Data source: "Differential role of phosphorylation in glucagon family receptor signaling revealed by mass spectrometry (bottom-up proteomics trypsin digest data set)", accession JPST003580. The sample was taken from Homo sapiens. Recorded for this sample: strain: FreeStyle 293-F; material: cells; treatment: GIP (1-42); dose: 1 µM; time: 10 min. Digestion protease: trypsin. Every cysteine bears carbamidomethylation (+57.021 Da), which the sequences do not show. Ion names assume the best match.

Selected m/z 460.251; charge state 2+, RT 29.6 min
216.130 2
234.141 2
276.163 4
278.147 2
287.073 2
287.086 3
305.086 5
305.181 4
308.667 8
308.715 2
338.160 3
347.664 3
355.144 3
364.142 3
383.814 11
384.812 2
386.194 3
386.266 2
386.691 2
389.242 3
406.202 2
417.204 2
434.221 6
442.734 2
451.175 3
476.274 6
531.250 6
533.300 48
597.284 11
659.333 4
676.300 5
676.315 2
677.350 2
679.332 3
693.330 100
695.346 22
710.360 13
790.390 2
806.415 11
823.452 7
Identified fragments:
m/z 276.163: y2
m/z 389.242: y3
m/z 476.274: y4
m/z 533.300: y5
m/z 693.330: y6
m/z 806.415: y7
m/z 531.250: b5
m/z 676.315: y6-NH3
m/z 338.160: y6-H2O²⁺
m/z 305.086: CGS internal
ID: LLCGSLTR - 99%
Chemical formula: C38H70N12O12S; Bonds covered: 6 of 7; From protein: Gem-associated protein 4 (GEMIN4, P57678); Stretches of unproven order: T7-R8